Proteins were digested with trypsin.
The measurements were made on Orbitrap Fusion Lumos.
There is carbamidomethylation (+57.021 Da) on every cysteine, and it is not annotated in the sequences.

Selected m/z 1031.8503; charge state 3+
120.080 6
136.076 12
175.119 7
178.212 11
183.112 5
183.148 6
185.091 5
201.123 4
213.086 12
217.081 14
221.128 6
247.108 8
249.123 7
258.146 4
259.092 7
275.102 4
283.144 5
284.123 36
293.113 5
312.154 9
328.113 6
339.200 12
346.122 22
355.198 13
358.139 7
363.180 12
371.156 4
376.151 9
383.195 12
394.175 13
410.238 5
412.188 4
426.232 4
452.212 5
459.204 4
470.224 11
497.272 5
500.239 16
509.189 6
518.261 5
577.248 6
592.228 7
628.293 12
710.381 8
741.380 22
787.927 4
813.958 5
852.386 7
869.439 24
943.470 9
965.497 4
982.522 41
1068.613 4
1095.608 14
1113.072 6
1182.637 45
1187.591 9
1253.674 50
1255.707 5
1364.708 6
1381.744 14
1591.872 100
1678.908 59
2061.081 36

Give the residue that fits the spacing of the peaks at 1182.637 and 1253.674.
Spacing 71.037 -> alanine (A), residue mass 71.037.

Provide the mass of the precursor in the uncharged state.
Take the m/z, subtract 1.00728, multiply what remains by 3, and you get 3092.529 Da.

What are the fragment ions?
[(1591.872, "y14"), (1678.908, "y15"), (1253.674, "y11"), (1182.637, "y10"), (982.522, "y8"), (284.123, "internal-PDA"), (2061.081, "y19"), (869.439, "y7"), (741.380, "y6"), (346.122, "internal-SEE"), (500.239, "y4"), (1381.744, "y12"), (217.081, "internal-SE"), (1095.608, "y9"), (394.175, "internal-YTF-H2O"), (355.198, "internal-AVSP"), (213.086, "internal-PD"), (136.076, "immonium Y"), (363.180, "y3"), (339.200, "internal-PLQ"), (628.293, "y5"), (383.195, "internal-PDAV"), (470.224, "internal-PDAVS"), (312.154, "b3-H2O"), (376.151, "internal-YPD"), (175.119, "y1"), (259.092, "internal-EE"), (249.123, "internal-TF"), (328.113, "internal-SEE-H2O"), (120.080, "immonium F"), (221.128, "internal-TF-CO"), (509.189, "internal-SEEY"), (1364.708, "y12-NH3"), (293.113, "internal-EY"), (183.112, "b2-H2O"), (185.091, "internal-SP"), (497.272, "internal-PLQAS"), (410.238, "internal-PLQA"), (426.232, "internal-SPLQ"), (275.102, "internal-EY-H2O"), (965.497, "y8-NH3"), (459.204, "b4"), (201.123, "b2"), (258.146, "internal-AVS"), (787.927, "y14-NH3(2+)"), (412.188, "internal-YTF")]

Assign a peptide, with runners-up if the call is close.
LSEEYTFYPDAVSPLQASILQLQHGMR 99%

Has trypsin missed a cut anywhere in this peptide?
No site was missed.

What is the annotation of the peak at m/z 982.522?
It is y8 at m/z 982.522: the last 8 residues (LQLQHGMR), charge 1+.